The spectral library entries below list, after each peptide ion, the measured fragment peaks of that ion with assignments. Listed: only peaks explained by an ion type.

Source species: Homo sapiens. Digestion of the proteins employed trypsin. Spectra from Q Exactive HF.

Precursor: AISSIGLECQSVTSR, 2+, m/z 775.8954
  101.071 <10> = immonium Q
  102.055 <12> = immonium E
  143.118 <13> = int(IG-CO)
  157.133 <54> = a2
  169.097 <9> = int(SV-H2O)
  171.112 <15> = int(IG)
  173.128 <22> = int(IS-CO)
  175.119 <68> = y1
  183.112 <10> = int(IS-H2O)
  185.128 <49> = b2
  187.107 <10> = int(SV)
  201.123 <26> = int(IS)
  215.138 <28> = int(LE-CO)
  243.132 <11> = int(LE)
  244.165 <12> = a3
  254.149 <13> = b3-H2O
  258.145 <10> = int(SIG)
  262.151 <9> = y2
  272.164 <10> = b3
  341.181 <37> = b4-H2O
  359.194 <11> = b4
  363.202 <11> = y3
  549.297 <10> = y5
  677.365 <10> = y6
  780.366 <28> = y7
  909.406 <40> = y8
  1022.493 <21> = y9
  1061.515 <11> = y10-H2O
  1079.513 <100> = y10
  1192.599 <14> = y11
  1366.662 <18> = y13
Reliability: confident